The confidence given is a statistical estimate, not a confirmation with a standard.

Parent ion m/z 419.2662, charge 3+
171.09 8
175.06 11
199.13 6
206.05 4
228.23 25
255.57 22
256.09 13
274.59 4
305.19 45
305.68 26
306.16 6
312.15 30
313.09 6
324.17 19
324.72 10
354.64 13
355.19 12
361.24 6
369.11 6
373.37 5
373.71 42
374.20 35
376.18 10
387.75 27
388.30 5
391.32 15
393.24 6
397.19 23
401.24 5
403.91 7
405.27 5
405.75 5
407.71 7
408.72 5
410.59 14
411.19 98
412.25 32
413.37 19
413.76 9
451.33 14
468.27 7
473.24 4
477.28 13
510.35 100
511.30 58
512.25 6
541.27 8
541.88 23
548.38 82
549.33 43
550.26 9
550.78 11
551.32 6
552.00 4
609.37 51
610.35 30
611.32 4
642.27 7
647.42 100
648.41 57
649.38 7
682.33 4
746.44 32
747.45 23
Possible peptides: {"[+304.2071]-TAAVVVVHR": 0.99}
Modified residues: a TMTpro tag on the N-terminus | Elemental formula: C50[13C]7H99N15[15N]2O14 | Calculated monoisotopic mass: 1254.7733 Da | Intensity explained: 53% | Bond coverage: 7 of 8 | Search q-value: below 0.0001 | Species: Streptomyces formicae
Fragment annotation:
171.09: y4+++
175.06: y1
255.57: y4++
305.19: y5++
312.15: y2
324.17: b4++
354.64: y6++
373.71: b5++
393.24: y3-H2O
411.19: y3
412.25: y3 13C
477.28: b2
510.35: y4
541.27: b8++
548.38: b3
609.37: y5
647.42: b4
746.44: b5

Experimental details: The sample material stems from Streptomyces formicae. Experimental condition: material: whole-cell biomass; medium: SFM agar; time: 5 days growth. The digesting enzyme was trypsin. Acquisition details: instrument Orbitrap Eclipse, fragmentation CID. Fragment tolerance: 0.5 m/z.